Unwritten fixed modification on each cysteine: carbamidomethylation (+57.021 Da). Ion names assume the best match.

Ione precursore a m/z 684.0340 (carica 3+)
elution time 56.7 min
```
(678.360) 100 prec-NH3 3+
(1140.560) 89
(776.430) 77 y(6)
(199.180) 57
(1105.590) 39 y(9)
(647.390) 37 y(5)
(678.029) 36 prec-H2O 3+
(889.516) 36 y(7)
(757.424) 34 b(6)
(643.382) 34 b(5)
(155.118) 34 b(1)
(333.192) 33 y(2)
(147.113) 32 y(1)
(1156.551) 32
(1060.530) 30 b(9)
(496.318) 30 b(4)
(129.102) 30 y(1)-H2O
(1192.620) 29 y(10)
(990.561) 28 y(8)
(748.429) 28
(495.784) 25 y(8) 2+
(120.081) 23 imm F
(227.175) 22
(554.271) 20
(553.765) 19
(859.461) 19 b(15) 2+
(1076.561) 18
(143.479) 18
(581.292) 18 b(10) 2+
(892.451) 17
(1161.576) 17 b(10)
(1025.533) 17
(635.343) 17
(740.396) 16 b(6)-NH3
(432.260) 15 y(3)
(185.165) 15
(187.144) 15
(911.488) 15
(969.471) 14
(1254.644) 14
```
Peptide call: (+26.02)-KLEVFNTSDTLESKVWK - 0.85
Modified residues: an acetaldehyde adduct on the N-terminus
Error: +0.9 ppm
Explained intensity: 64%
Bonds covered: 13 of 16
Protein: Condensin complex subunit dpy-26 (dpy-26, G5EGE9)
Protein positions: 484-500
Species: Caenorhabditis elegans

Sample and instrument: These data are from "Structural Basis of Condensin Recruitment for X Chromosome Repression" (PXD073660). Sample species: Caenorhabditis elegans. Sample details: treatment: BS3 cross-linking; dose: 0.5 mM BS3; extract: in-gel trypsin digest of cross-linked bands. Proteolysis: trypsin. Spectrometer: Orbitrap Ascend.